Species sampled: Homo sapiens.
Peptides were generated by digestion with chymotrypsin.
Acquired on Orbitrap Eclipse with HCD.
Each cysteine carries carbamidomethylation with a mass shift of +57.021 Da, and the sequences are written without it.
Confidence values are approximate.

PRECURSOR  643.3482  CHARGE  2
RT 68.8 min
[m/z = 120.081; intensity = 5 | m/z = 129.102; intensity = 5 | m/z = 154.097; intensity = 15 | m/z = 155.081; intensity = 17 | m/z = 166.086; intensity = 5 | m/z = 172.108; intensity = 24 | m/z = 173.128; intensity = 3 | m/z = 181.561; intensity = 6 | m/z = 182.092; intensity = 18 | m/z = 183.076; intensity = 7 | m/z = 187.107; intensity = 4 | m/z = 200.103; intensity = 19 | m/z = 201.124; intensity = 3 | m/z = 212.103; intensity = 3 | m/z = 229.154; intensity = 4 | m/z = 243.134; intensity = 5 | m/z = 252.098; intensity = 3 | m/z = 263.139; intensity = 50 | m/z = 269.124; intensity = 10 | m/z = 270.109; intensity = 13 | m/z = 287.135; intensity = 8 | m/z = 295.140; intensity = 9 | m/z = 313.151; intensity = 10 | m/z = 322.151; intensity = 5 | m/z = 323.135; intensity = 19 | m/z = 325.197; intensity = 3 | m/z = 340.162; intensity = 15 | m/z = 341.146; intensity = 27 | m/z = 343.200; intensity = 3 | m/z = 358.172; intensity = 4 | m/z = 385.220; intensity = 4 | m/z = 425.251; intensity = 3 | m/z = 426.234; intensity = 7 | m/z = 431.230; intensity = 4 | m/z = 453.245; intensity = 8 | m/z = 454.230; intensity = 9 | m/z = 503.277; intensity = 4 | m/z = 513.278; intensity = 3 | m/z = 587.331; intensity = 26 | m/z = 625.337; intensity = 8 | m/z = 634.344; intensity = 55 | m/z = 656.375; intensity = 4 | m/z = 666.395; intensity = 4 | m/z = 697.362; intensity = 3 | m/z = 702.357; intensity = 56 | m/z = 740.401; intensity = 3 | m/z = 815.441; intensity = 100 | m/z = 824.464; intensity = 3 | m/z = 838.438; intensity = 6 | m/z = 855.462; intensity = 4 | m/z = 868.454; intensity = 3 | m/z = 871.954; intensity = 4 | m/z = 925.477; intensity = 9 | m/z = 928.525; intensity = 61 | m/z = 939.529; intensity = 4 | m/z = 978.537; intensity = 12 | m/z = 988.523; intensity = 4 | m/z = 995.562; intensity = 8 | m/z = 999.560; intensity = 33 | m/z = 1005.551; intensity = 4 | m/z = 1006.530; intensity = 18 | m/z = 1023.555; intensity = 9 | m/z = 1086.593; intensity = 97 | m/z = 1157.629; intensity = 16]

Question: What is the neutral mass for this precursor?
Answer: In daltons, 1284.682, from (m/z − 1.00728) × 2.

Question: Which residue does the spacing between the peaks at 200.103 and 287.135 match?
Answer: A gap of 87.032 fits serine (S), residue mass 87.032.

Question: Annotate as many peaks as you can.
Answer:
166.086  y1 +F
263.139  y2 +P
431.230  y4 +PA
587.331  y5 +R
702.357  y6 +D
815.441  y7 +I
928.525  y8 +L
999.560  y9 +A
1086.593  y10 +S
1157.629  y11 +A
200.103  b2 +QA
287.135  b3 +S
358.172  b4 +A
855.462  b8
1023.555  b10 +PA
182.092  b2-H2O
183.076  b2-NH3
269.124  b3-H2O
270.109  b3-NH3
340.162  b4-H2O
341.146  b4-NH3
453.245  b5-H2O
454.230  b5-NH3
838.438  b8-NH3
1005.551  b10-H2O
1006.530  b10-NH3
503.277  b10-H2O++
172.108  a2
995.562  a10
634.344  prec-H2O++
325.197  internal RPA
343.200  internal ASAL
385.220  internal IDR
120.081  Imm-F

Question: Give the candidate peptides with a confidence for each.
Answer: QASALIDRPAPF, probability 0.99

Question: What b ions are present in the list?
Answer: b2, b3, b4, b8 and b10.

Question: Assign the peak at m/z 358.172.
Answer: The peak at m/z 358.172 is assigned to b4, which represents the first 4 residues (QASA), charge 1+.

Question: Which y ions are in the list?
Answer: y1, y2, y4, y5, y6, y7, y8, y9, y10 and y11.